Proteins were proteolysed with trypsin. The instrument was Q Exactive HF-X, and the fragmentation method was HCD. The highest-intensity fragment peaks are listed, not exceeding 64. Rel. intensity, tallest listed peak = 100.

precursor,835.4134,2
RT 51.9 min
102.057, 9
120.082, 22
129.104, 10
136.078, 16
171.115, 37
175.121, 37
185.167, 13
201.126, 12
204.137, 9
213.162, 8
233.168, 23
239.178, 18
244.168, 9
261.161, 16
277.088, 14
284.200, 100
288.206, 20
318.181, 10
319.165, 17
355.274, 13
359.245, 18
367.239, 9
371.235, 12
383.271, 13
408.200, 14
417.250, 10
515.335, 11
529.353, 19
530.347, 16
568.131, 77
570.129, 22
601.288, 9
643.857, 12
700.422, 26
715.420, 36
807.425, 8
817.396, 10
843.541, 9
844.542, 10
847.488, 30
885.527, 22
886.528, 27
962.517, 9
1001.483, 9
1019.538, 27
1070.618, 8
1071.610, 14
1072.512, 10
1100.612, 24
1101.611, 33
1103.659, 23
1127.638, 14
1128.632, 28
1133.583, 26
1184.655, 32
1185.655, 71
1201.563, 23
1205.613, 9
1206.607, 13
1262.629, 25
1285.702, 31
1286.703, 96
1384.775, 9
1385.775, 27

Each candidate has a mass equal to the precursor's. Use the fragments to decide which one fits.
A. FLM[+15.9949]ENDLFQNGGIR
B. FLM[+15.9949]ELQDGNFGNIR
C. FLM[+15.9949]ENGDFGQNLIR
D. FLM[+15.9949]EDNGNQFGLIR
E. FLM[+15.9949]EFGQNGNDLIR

Result: C, FLM[+15.9949]ENGDFGQNLIR.

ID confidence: 99%
Identified fragments: 175.121 is y_1, 288.206 is y_2, 515.335 is y_4, 700.422 is y_6, 847.488 is y_7, 962.517 is y_8, 1019.538 is y_9, 1133.583 is y_10, 1262.629 is y_11, 261.161 is b_2, 408.200 is b_3, 233.168 is a_2, 102.057 is Imm-E, 120.082 is Imm-F
Further peaks fit a co-eluting peptide: VAIVTGGGQGIGEGIALR, 2+, precursor 834.49. Ions: 171.115 is b_2, 284.200 is b_3, 359.245 is y_3, 383.271 is b_4, 529.353 is y_5, 715.420 is y_7, 885.527 is y_9, 1184.655 is y_13, 1285.702 is y_14, 1384.775 is y_15